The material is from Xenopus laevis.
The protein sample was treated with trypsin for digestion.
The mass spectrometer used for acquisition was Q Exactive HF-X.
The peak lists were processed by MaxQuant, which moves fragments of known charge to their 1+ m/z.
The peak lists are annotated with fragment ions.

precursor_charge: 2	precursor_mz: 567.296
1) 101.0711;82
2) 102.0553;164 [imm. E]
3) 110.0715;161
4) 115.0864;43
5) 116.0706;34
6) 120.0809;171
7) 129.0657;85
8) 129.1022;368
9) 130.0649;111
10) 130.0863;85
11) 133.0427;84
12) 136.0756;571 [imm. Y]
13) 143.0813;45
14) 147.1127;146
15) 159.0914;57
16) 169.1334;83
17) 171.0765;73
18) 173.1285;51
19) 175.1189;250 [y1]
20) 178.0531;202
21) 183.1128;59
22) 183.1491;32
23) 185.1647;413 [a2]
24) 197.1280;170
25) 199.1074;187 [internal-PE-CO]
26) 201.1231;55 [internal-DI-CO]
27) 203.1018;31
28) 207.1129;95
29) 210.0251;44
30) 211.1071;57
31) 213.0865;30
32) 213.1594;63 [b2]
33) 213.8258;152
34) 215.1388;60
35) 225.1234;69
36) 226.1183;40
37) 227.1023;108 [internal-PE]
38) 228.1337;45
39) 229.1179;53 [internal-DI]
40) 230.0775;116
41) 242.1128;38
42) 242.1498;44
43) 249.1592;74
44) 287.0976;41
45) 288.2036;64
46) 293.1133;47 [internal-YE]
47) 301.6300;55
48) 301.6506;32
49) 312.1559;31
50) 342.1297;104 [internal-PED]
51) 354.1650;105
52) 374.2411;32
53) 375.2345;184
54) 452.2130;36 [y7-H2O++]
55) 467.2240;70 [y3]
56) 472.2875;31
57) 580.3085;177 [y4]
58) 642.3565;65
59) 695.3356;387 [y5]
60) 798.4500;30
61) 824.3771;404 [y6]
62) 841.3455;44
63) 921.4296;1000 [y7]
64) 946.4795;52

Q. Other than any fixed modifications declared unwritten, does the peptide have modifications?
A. No reportable modification.

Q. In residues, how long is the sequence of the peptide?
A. Residues: 9.

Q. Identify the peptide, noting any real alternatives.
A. VIPEDIYER
Match probability: 0.99

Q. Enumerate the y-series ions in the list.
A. y1, y3, y4, y5, y6 and y7.